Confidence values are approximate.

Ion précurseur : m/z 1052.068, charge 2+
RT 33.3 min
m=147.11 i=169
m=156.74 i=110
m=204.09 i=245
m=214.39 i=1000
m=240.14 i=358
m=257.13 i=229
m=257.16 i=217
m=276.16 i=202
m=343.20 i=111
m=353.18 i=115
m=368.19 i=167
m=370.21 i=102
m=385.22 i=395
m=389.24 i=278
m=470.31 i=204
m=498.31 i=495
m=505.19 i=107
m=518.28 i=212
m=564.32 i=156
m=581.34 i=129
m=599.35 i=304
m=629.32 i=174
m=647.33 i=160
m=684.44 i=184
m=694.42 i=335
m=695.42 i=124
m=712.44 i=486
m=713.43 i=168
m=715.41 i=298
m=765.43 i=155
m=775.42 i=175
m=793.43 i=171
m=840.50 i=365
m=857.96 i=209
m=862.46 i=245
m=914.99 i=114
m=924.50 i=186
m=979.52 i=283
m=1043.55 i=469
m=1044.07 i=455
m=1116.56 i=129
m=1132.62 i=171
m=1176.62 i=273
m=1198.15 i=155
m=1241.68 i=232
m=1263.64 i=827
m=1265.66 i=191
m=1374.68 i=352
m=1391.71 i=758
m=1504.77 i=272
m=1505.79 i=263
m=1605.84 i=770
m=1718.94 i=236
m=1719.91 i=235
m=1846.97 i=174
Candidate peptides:
- KQQITIQSSGGLSKEEIEK (confidence 0.99)
PTMs: none | Calculated monoisotopic mass: 2102.1219 Da | Share of listed intensity explained: 70% | Backbone bonds with an ion: 14 of 18 | Observed mass: 2102.121 Da | Residues whose order the peaks leave open: K1-Q2, S9-L12
Fragment ions: y1 147.11 | b2-NH3 240.14 | internal-QQ 257.13 | b2 257.16 | y2 276.16 | b3-NH3 368.19 | internal-QQI 370.21 | b3 385.22 | y3 389.24 | a4 470.31 | b4 498.31 | y4 518.28 | b5-H2O 581.34 | b5 599.35 | y5-H2O 629.32 | y5 647.33 | a6 684.44 | b6-H2O 694.42 | b6-NH3 695.42 | b6 712.44 | y6 775.42 | b15^2 793.43 | b7 840.50 | b16^2 857.96 | y7 862.46 | y17-H2O^2 914.99 | y18-NH3^2 979.52 | precursor-NH3^2 1043.55 | y11 1176.62 | b12 1241.68 | y12 1263.64 | y13-NH3 1374.68 | y13 1391.71 | y15 1605.84 | y16 1718.94 | y17 1846.97

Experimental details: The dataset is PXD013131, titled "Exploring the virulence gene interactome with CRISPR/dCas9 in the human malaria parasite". Sample species: Plasmodium falciparum 3D7. The study identifies proteins associated with var virulence gene regulatory elements in Plasmodium falciparum by targeting a tagged, catalytically inactive Cas9 to var promoters or introns, cross-linking, and immunoprecipitating chromatin for label-free proteomics. A non-targeted dCas9 strain served as background control, with replicate immunoprecipitations per strain. enzyme=trypsin. MS/MS on Q Exactive HF-X, fragmentation by HCD.